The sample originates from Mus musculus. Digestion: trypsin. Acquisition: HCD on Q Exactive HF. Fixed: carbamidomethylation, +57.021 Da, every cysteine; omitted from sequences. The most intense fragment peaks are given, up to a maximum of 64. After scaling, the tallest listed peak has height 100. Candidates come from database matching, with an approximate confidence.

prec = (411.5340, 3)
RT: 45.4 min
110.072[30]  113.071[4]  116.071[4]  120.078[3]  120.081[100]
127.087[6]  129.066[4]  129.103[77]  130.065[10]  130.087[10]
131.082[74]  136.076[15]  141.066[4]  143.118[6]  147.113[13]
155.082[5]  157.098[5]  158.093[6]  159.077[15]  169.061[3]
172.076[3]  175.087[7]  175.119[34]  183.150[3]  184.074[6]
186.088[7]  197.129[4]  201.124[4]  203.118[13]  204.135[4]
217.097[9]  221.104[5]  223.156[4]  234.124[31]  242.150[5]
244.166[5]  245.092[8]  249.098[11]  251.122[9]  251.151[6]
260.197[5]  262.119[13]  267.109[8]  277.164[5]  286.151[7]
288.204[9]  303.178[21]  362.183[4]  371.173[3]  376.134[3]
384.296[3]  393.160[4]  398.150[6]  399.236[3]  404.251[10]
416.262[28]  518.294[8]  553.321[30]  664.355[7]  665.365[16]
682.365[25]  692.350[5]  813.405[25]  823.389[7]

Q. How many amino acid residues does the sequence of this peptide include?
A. Length: 10 residues.

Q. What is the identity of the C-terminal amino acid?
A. Arginine, written R.

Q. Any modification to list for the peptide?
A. None to report.

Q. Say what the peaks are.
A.
mz,ion
110.07,Imm-H
120.08,Imm-F
131.08,a2
141.07,b2-H2O
158.09,y1-NH3
159.08,b2
175.12,y1
186.09,int(AN)
223.16,int(HI-CO)
234.12,int(NF-CO)
242.15,int(IQ)
249.10,int(EH-H2O)
251.15,int(HI)
262.12,int(NF)
267.11,int(EH)
277.16,y4²⁺
286.15,y2-NH3
303.18,y2
393.16,int(NFM)
398.15,int(MEH)
399.24,y3-NH3
416.26,y3
553.32,y4
664.36,y5-H2O
682.37,y5
813.41,y6

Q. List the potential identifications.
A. SANFMEHIQR (confidence 99%)